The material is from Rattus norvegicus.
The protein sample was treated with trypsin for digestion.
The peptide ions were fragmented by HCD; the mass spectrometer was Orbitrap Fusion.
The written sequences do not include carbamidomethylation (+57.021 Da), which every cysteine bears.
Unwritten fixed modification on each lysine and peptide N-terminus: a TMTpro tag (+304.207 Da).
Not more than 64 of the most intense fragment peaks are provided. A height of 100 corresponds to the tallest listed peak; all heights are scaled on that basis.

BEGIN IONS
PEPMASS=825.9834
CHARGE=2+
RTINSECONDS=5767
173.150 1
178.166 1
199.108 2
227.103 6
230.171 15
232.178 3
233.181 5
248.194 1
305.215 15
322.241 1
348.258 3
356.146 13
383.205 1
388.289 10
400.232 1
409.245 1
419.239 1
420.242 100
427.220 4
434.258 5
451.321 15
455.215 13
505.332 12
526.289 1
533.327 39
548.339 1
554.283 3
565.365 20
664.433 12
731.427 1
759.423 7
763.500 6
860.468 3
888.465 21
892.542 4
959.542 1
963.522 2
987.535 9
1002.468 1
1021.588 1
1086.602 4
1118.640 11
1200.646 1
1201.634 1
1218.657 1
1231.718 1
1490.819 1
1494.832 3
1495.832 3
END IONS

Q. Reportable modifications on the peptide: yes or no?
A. No reportable modification.

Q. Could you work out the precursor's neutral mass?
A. 1649.952 Da, where the mass equals 2 times (m/z − 1.00728).

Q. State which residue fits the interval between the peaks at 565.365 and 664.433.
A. The residue matching the gap of 99.068 is valine (V), residue mass 99.068.

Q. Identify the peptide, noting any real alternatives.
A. DIPEEVVNK, 0.99

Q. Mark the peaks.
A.
199.108 → internal-PE-CO
227.103 → internal-PE
305.215 → intact tag
356.146 → internal-PEE
420.242 → b1
451.321 → y1
455.215 → internal-PEEV
505.332 → a2
533.327 → b2
548.339 → y2-NH3
554.283 → internal-PEEVV
565.365 → y2
664.433 → y3
731.427 → a4
759.423 → b4
763.500 → y4
860.468 → a5
888.465 → b5
892.542 → y5
959.542 → a6
987.535 → b6
1021.588 → y6
1086.602 → b7
1118.640 → y7
1200.646 → b8
1231.718 → y8